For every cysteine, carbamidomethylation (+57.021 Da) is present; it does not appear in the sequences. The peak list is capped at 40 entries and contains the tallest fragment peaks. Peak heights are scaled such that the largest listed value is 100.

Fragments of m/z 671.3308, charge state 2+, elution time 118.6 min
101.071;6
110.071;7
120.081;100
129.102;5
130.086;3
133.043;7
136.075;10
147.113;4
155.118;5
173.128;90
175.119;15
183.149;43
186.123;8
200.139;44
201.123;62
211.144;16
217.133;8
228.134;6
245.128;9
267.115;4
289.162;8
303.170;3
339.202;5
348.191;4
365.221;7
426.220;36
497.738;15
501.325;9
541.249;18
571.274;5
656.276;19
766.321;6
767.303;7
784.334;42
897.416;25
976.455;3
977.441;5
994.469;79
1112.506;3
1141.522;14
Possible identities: {"SIFPIQDDHNR": "very high"}
Mods: none; Elemental formula: C58H88N18O19; Monoisotopic mass: 1340.6473 Da; Error: -0.2 ppm; Share of listed intensity explained: 83%; Protein match: Multifunctional fusion protein (rpoB, A0A387K4T1)
Marked peaks:
101.071	Q immonium
110.071	H immonium
120.081	F immonium
173.128	a(2)
175.119	y(1)
183.149	PI-CO internal
201.123	b(2)
211.144	PI internal
217.133	FP-CO internal
245.128	FP internal
289.162	y(2)
339.202	PIQ internal
348.191	b(3)
426.220	y(3)
497.738	y(8)++
541.249	y(4)
571.274	y(9)++
656.276	y(5)
766.321	y(6)-H2O
767.303	y(6)-NH3
784.334	y(6)
897.416	y(7)
976.455	y(8)-H2O
977.441	y(8)-NH3
994.469	y(8)

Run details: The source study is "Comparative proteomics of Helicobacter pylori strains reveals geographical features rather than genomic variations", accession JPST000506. Protease: trypsin.